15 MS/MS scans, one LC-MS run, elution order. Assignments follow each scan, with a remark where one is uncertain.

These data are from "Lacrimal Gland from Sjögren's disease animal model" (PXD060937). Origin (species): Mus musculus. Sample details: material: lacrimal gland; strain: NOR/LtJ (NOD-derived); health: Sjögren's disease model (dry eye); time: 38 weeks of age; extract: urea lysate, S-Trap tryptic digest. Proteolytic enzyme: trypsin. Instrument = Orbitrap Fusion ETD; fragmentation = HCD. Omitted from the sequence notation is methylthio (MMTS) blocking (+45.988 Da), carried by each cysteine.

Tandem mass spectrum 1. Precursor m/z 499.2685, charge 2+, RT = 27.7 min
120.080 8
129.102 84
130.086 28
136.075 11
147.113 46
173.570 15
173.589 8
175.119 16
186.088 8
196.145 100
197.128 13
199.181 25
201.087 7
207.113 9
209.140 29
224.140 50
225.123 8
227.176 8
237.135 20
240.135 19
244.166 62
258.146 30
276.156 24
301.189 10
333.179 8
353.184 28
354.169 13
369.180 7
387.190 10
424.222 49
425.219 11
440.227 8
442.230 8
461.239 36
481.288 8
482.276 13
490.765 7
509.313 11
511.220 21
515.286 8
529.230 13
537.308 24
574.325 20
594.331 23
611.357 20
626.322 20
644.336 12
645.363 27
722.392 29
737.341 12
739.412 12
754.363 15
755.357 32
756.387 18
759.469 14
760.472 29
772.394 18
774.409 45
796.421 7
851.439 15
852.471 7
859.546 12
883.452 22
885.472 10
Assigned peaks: 147.113 y1; 276.156 y2; 461.239 y4; 574.325 y5; 645.363 y6; 756.387 y7; 353.184 b3; 424.222 b4; 537.308 b5; 594.331 b6; 722.392 b7; 851.439 b8; 129.102 y1-18; 130.086 y1-17; 258.146 y2-18; 387.190 y3-17; 224.140 b2-18; 225.123 b2-17; 509.313 a5; 490.765 prec-17(2+)
Sequence: QLE(-h2o)ALGQEK (0.25)

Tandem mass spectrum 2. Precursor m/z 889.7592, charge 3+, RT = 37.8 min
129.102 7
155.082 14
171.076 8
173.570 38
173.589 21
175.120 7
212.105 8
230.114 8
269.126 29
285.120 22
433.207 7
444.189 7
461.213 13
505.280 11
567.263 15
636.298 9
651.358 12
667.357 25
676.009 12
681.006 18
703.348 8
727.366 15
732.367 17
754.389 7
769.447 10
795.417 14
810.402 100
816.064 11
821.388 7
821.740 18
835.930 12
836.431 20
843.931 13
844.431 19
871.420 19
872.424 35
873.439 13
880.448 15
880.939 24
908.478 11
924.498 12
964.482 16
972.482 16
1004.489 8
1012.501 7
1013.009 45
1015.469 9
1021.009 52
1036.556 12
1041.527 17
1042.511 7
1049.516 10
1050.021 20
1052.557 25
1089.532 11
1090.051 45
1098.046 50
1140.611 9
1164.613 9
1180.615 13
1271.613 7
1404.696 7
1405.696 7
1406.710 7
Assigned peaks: 175.120 y1; 667.357 y7; 754.389 y8; 924.498 y10; 1052.557 y12; 1180.615 y13; 843.931 y19(2+); 972.482 y22(2+); 1021.009 y23(2+); 1049.516 y24(2+); 1098.046 y25(2+); 821.740 y28(3+); 1012.501 y23-17(2+); 1089.532 y25-17(2+); 269.126 int. PGN; 844.431 y19(2+) iso1; 1050.021 y24(2+) iso1
Sequence: GFPGNPGPP(ox)GSP(ox)GAAGHQGAIGSP(ox)GPAGPR (0.10); GFPGNP(ox)GPP(ox)GSPGAAGHQGAIGSP(ox)GPAGPR (0.05); GFPGNP(ox)GPPGSP(ox)GAAGHQGAIGSP(ox)GPAGPR (0.05); GFP(ox)GNPGPP(ox)GSPGAAGHQGAIGSP(ox)GPAGPR (0.05)

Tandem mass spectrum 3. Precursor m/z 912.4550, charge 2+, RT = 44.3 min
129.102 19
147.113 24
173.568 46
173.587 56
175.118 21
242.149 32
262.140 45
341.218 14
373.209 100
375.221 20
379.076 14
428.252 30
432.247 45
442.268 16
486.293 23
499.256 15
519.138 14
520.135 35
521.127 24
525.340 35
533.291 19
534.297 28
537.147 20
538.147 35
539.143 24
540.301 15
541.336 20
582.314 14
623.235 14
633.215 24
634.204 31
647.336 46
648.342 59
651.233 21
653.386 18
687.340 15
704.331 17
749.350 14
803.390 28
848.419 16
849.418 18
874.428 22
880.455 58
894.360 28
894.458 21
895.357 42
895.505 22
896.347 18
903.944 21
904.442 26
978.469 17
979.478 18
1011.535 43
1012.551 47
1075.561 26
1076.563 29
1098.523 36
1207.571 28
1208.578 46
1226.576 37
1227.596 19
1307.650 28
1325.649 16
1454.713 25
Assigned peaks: 147.113 y1; 687.340 y6; 978.469 y8; 1207.571 y10; 242.149 b3; 129.102 y1-18; 979.478 y8 iso1; 1208.578 y10 iso1
Sequence: GAIQFVTQYQHSSTQK with an M+1 precursor (0.25); GAIQ(deam)FVTQYQHSSTQK (0.20); GIEQAVQSHAVAEEEAR (0.20); GAIQFVTQ(deam)YQHSSTQK (0.05)

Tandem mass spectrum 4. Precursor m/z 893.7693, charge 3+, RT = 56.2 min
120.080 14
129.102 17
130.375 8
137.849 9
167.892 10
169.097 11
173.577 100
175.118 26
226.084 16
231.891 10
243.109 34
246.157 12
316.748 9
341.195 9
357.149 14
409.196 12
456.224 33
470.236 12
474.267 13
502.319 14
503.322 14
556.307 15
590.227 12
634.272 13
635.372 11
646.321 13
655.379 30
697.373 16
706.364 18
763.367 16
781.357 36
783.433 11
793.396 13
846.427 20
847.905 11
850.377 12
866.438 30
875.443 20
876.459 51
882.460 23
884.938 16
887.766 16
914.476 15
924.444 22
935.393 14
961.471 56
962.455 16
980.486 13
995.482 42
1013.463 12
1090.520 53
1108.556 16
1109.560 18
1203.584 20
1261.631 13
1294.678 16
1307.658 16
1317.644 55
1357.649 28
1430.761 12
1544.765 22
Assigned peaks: 341.195 y3; 456.224 y4; 706.364 y6; 793.396 y7; 924.444 y8; 995.482 y9; 1108.556 y10; 1307.658 y12; 847.905 y16(2+); 556.307 b5; 655.379 b6; 783.433 b7; 914.476 b8; 129.102 y1-18; 887.766 prec-18(3+); 1109.560 y10 iso1
Sequence: KENALVQMADGSQAQLAMSHLN(deam)GHK (0.98)
Chemical formula: C111H183N35O38S2; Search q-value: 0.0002; Source protein: Polypyrimidine tract-binding protein 1 (Ptbp1, P17225); Order not shown by the fragments: K1-L5, D10-Q13, A14-Q15, H20-L21, G23-K25

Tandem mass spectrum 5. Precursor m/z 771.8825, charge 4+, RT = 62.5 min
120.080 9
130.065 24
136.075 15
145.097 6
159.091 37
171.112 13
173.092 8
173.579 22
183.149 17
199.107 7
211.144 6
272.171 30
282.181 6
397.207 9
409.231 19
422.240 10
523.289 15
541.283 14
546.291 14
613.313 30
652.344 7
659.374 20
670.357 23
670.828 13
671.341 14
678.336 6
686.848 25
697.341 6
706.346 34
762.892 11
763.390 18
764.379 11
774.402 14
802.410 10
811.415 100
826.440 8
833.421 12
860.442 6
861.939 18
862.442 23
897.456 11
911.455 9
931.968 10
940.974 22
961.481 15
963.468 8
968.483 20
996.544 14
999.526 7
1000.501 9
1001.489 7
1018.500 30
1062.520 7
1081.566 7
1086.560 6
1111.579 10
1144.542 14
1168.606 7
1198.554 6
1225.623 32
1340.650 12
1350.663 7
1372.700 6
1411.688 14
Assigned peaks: -
Sequence: no confident match

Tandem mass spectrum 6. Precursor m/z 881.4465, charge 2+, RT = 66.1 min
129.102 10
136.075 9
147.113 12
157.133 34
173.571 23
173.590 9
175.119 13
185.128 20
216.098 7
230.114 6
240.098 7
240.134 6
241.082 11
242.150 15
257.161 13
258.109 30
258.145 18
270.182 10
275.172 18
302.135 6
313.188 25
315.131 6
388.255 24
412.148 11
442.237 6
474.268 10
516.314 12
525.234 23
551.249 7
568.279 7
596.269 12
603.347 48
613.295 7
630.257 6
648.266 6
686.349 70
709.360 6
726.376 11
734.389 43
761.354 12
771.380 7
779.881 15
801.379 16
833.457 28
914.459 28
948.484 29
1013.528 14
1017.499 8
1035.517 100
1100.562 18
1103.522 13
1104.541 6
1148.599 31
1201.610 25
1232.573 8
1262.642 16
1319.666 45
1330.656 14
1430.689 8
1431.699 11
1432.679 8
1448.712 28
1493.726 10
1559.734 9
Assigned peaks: 147.113 y1; 275.172 y2; 388.255 y3; 516.314 y4; 603.347 y5; 734.389 y6; 833.457 y7; 948.484 y8; 1035.517 y9; 1148.599 y10; 1262.642 y11; 1319.666 y12; 1448.712 y13; 185.128 b2; 313.188 b3; 613.295 b6; 726.376 b7; 129.102 y1-18; 257.161 y2-18; 258.145 y2-17; 1017.499 y9-18; 1430.689 y13-18; 1559.734 y14-17; 779.881 y14-18(2+); 596.269 b6-17; 709.360 b7-17; 157.133 a2; 216.098 int. SQ; 230.114 int. QE-28; 240.098 int. QE-18; 242.150 int. LQ; 258.109 int. QE; 302.135 int. SDV; 315.131 int. QEG; 1431.699 y13-18 iso1
Sequence: ALQEGNLSDVMSQIQK with an M+1 precursor (0.99)
Chemical formula: C73H125N21O27S; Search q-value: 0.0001; Source protein: Interferon gamma inducible protein 47 (Ifi47, Q99M59); Order not shown by the fragments: A1-L2

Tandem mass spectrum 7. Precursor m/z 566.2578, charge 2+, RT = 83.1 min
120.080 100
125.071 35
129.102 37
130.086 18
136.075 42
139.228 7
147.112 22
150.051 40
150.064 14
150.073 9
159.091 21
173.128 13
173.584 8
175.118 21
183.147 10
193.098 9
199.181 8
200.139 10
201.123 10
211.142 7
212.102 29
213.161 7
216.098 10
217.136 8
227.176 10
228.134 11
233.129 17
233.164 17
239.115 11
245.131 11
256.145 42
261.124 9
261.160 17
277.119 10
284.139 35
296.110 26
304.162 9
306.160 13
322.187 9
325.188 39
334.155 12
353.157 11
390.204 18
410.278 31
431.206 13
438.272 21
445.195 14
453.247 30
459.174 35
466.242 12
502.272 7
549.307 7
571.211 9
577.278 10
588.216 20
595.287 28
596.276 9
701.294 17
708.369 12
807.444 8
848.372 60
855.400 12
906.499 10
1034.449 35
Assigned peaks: 147.112 y1; 296.110 y2; 459.174 y3; 588.216 y4; 701.294 y5; 848.372 y6; 1034.449 y7; 284.139 b2; 431.206 b3; 129.102 y1-18; 130.086 y1-17; 256.145 a2; 390.204 int. FLE; 120.080 immonium F; 136.075 immonium Y; 159.091 immonium W
Sequence: PWFLEYCK (0.90)
Chemical formula: C55H74N10O12S2; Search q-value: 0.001; Order not shown by the fragments: none

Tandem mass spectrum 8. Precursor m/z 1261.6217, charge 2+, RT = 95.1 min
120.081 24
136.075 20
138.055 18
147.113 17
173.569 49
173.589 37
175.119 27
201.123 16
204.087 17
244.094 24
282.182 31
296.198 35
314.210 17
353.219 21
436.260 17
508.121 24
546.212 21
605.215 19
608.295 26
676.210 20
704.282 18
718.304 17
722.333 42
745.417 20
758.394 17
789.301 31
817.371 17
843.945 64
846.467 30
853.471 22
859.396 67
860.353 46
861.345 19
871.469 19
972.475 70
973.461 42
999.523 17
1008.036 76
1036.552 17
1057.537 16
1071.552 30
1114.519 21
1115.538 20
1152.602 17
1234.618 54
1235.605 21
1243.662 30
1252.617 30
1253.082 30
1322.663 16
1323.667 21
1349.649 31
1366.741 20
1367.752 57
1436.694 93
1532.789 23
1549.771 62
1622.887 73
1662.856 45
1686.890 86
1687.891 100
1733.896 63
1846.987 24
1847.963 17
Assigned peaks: 147.113 y1; 745.417 y7; 846.467 y8; 1322.663 y12; 1532.789 y14; 1686.890 y16; 843.945 y16(2+); 201.123 b2; 314.210 b3; 1057.537 y10-17; 758.394 y14-17(2+); 1622.887 y16-64; 296.198 b3-18; 817.371 b8-18; 1252.617 prec-17(2+); 1323.667 y12 iso1; 1687.891 y16 iso1
Sequence: LSLVCDSAPGPITM(ox)DLTGDLEALK with an M+1 precursor (0.85)
Chemical formula: C107H181N25O38S3; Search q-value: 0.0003; Source protein: Rho GDP-dissociation inhibitor 2 (Arhgdib, Q61599); Order not shown by the fragments: L1-S2, V4-A8, P9-G10, P11-I12, T13-L16, G18-L23

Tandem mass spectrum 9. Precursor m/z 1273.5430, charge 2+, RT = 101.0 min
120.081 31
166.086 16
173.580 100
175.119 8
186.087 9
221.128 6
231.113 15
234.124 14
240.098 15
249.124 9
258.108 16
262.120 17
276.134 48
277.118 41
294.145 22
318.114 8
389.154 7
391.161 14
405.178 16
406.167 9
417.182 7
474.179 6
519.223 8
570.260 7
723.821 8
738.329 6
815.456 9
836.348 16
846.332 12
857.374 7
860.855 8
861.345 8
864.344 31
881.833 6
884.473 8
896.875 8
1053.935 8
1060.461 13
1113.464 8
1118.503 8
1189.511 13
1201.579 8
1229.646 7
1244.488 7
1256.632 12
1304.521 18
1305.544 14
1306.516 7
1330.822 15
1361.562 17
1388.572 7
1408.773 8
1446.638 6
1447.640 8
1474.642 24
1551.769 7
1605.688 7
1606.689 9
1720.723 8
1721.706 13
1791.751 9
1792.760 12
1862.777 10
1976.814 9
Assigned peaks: 166.086 y1; 294.145 y2; 570.260 y4; 249.124 b2; 864.344 b7; 1060.461 b9; 1189.511 b10; 1304.521 b11; 1361.562 b12; 1474.642 b13; 1605.688 b14; 1720.723 b15; 860.855 b15(2+); 1791.751 b16; 1862.777 b17; 1976.814 b18; 276.134 y2-18; 277.118 y2-17; 405.178 y3-18; 406.167 y3-17; 231.113 b2-18; 846.332 b7-18; 1053.935 b19-17(2+); 221.128 a2; 836.348 a7; 1446.638 a13; 186.087 int. AN; 234.124 int. NF-28; 240.098 int. EQ-18; 258.108 int. EQ; 262.120 int. NF; 318.114 int. MDA; 391.161 int. NFE; 417.182 int. DGIM; 519.223 int. NFEQ; 120.081 immonium F; 1447.640 a13 iso1; 1606.689 b14 iso1; 1792.760 b16 iso1
Sequence: FTLDCTHPVEDGIMDAANFEQF (0.99)
Chemical formula: C111H160N26O37S3; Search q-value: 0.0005; Source protein: Large ribosomal subunit protein eL22 (Rpl22, P67984); Order not shown by the fragments: F1-T2, L3-H7, P8-V9, F19-E20

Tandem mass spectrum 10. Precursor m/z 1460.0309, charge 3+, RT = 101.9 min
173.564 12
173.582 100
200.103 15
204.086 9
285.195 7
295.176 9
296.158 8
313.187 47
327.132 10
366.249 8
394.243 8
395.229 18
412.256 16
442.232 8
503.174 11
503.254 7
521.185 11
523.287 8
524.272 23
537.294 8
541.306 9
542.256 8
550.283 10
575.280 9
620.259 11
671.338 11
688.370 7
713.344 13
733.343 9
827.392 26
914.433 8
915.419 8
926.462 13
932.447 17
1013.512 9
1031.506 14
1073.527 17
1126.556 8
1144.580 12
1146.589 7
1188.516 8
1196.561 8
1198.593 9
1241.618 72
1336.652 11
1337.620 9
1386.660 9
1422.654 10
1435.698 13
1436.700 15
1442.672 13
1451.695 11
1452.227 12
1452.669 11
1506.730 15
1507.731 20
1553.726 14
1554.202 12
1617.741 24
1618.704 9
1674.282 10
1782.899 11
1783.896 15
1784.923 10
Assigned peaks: 550.283 y5; 713.344 y6; 827.392 y7; 926.462 y8; 1073.527 y9; 1241.618 y11; 1435.698 y13; 1506.730 y14; 1782.899 y16; 1198.593 y22(2+); 1386.660 y25(2+); 1553.726 y28(2+); 1674.282 y31(2+); 200.103 b2; 313.187 b3; 412.256 b4; 541.306 b5; 688.370 b6; 932.447 b8; 1031.506 b9; 1144.580 b10; 1617.741 b30(2+); 295.176 b3-18; 296.158 b3-17; 394.243 b4-18; 395.229 b4-17; 523.287 b5-18; 524.272 b5-17; 671.338 b6-17; 914.433 b8-18; 915.419 b8-17; 1013.512 b9-18; 285.195 a3; 521.185 int. EFED; 1436.700 y13 iso1; 1507.731 y14 iso1; 1783.896 y16 iso1
Sequence: QALVEFEDVLGACNAVNYAADN(deam)QIYIAGHPAFVNYSTSQK (0.35); QALVEFEDVLGACN(deam)AVNYAADNQIYIAGHPAFVNYSTSQK (0.15); QALVEFEDVLGACNAVN(deam)YAADNQIYIAGHPAFVNYSTSQK (0.15); QALVEFEDVLGACNAVNYAADNQ(deam)IYIAGHPAFVNYSTSQK (0.10)

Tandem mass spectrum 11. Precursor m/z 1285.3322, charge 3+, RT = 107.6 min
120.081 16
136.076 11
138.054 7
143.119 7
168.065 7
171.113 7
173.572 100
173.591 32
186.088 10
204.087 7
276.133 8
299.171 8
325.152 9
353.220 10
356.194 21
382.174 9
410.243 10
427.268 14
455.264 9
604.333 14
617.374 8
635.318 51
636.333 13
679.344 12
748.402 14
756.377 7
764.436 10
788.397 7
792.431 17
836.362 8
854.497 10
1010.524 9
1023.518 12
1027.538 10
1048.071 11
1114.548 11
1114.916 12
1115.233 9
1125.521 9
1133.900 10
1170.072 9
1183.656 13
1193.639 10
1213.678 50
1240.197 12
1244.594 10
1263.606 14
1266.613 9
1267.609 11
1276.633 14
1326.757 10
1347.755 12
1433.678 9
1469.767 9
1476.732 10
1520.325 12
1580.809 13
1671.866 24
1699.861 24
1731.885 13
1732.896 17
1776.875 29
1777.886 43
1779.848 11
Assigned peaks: 604.333 y6; 1213.678 y12; 1326.757 y13; 1048.071 y21(2+); 1183.656 y24(2+); 1240.197 y25(2+); 1699.861 y34(2+); 1777.886 y36(2+); 171.113 b2; 299.171 b3; 356.194 b4; 455.264 b5; 1170.072 b24(2+); 143.119 a2; 427.268 a5
Sequence: GLQGVGPGCTDETLLSAIASALHTSTLPITGQLSAAVEK with an M+1 precursor (0.90)
Chemical formula: C165H278N44O57S2; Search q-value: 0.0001; Source protein: Methyl-CpG-binding domain protein 3 (Mbd3, Q9Z2D8); Order not shown by the fragments: G1-L2, G6-L14, S16-I18, A19-T24, S25-T26, P28-L33, S34-K39

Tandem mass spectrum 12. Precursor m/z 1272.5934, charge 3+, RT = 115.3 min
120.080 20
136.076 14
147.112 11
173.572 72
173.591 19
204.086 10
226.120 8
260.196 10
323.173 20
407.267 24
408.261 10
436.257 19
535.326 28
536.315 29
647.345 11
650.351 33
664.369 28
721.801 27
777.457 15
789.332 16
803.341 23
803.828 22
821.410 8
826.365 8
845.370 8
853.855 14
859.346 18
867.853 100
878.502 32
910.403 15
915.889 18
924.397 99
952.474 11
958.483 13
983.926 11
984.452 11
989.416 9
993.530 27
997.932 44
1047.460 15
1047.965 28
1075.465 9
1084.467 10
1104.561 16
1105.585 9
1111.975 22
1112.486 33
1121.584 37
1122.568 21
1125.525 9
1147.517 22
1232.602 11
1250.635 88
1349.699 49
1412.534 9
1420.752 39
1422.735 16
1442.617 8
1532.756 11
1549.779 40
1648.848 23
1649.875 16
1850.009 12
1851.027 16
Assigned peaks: 147.112 y1; 260.196 y2; 407.267 y3; 536.315 y4; 664.369 y5; 777.457 y6; 878.502 y7; 993.530 y8; 1121.584 y9; 1250.635 y10; 1349.699 y11; 1420.752 y12; 1549.779 y13; 1648.848 y14; 1442.617 b13; 721.801 b13(2+); 647.345 y5-17; 1104.561 y9-17; 1232.602 y10-18; 1532.756 y13-17; 1075.465 b19-17(2+); 323.173 int. PPQ; 436.257 int. PPQI; 535.326 int. PPQIV; 650.351 int. PPQIVN(deam); 120.080 immonium F; 136.076 immonium Y
Sequence: ATPPQIVN(deam)GNHYCGDYELFVEAVEQDTLQEFLK with an M+1 precursor (0.70); ATPPQIVNGN(deam)HYCGDYELFVEAVEQDTLQEFLK with an M+1 precursor (0.15)
Source protein: SH3 domain-binding glutamic acid-rich-like protein 3 (Sh3bgrl3, Q91VW3)

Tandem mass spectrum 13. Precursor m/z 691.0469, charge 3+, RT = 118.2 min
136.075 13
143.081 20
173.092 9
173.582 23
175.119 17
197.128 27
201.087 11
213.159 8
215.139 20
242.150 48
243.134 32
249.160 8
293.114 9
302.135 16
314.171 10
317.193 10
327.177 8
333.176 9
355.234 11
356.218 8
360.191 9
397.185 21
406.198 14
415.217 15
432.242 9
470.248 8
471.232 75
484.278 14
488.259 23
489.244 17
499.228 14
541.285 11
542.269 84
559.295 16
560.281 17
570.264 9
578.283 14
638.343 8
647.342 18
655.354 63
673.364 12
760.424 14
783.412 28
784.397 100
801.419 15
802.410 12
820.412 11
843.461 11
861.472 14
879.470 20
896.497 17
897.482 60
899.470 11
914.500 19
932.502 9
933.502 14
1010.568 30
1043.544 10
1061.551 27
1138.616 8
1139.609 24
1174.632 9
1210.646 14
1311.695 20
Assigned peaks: 175.119 y1; 647.342 y6; 760.424 y7; 242.150 b3; 355.234 b4; 899.470 b9; 1311.695 b13
Sequence: VAALT(-h2o)FEANVLAELEKSGAR (0.25); LQLEAIHKPGPQADGRGGAR (0.10); VAALTFE(-h2o)ANVLAELEKSGAR (0.10)

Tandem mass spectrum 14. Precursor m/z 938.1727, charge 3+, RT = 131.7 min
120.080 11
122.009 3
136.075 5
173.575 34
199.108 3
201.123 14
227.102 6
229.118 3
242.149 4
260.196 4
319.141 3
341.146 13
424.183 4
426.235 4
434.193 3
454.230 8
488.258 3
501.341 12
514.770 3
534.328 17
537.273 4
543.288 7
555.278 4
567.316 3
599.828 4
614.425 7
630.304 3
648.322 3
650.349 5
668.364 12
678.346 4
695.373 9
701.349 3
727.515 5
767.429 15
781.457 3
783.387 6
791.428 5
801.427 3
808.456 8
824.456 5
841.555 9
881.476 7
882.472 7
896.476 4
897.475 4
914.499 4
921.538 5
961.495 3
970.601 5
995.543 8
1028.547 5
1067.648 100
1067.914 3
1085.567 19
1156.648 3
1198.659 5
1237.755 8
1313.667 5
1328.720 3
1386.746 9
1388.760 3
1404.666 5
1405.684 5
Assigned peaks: 260.196 y2; 501.341 y5; 614.425 y6; 727.515 y7; 841.555 y8; 970.601 y9; 1067.648 y10; 534.328 y10(2+); 1237.755 y12; 1386.746 y13; 229.118 b2; 783.387 b8; 896.476 b9; 995.543 b10; 1313.667 b14; 201.123 a2; 199.108 int. PE-28; 227.102 int. PE; 242.149 int. IGA; 319.141 int. GGFG; 341.146 int. PEN; 454.230 int. IPEN; 555.278 int. PN(deam)GATL; 567.316 int. PENLI; 120.080 immonium F; 897.475 b9 iso1
Sequence: DIPN(deam)GATLLVGGFGLCGIPENLIGALLK (0.90)
Chemical formula: C127H210N30O37S2; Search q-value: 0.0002; Source protein: Succinyl-CoA:3-ketoacid coenzyme A transferase 1, mitochondrial (Oxct1, Q9D0K2); Order not shown by the fragments: D1-I2, P3-L8, G11-G14, G17-I18, G24-L26, L27-K28

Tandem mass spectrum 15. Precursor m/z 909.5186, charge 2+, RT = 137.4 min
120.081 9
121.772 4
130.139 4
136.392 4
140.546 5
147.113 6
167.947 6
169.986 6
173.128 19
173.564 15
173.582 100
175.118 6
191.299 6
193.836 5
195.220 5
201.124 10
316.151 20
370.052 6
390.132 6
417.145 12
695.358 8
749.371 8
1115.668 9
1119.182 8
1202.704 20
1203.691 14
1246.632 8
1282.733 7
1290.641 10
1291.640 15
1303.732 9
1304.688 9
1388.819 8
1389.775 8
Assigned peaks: 147.113 y1; 1115.668 y10; 1202.704 y11; 201.124 b2; 316.151 b3; 173.128 a2
Sequence: TVDISVSLDLINSLSIK with an M+1 precursor (0.90)
Chemical formula: C80H141N19O28; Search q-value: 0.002; Source protein: BPI fold-containing family A member 2 (Bpifa2, P07743); Order not shown by the fragments: T1-V2, I4-V6, L8-I16